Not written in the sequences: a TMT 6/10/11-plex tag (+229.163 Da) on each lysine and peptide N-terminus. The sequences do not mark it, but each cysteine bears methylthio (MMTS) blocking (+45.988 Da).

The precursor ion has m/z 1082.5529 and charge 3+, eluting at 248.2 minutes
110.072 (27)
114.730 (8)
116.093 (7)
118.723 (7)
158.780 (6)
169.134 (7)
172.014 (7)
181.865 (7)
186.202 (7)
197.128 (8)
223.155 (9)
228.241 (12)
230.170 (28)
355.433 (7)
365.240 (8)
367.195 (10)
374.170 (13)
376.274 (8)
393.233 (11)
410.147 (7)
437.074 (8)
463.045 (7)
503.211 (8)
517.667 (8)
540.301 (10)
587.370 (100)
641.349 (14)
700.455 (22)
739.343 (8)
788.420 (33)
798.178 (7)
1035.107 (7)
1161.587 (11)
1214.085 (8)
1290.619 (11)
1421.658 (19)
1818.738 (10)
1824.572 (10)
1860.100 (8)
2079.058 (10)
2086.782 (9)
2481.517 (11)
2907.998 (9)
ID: YFTFPFEEMPVSTEETMIHLPNK 0.90
Modifications: only the fixed ones
Formula: C145[13C]8H227N29[15N]2O42S2
Monoisotopic mass: 3244.6230 Da
Mass error: +4.3 ppm
Matched intensity: 61%
Fragment matches: 110.072 = immonium H, 169.134 = int(PV-CO), 197.128 = int(PV), 230.170 = whole tag, 365.240 = a1, 374.170 = int(PFE), 376.274 = y1, 393.233 = b1, 503.211 = int(PFEE), 540.301 = b2, 587.370 = y3, 641.349 = b3, 700.455 = y4, 788.420 = b4, 1161.587 = b7, 1290.619 = b8, 1421.658 = b9

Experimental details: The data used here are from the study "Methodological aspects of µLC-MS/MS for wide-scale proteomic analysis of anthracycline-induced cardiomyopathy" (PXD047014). Sample origin: Oryctolagus cuniculus. The sample: strain: New Zealand White; material: left ventricular myocardium; tmt channels: daunorubicin-treated and saline control, 3 animals each. Proteolytic enzyme: trypsin. The peptide ions were fragmented by HCD; the mass spectrometer was Q Exactive.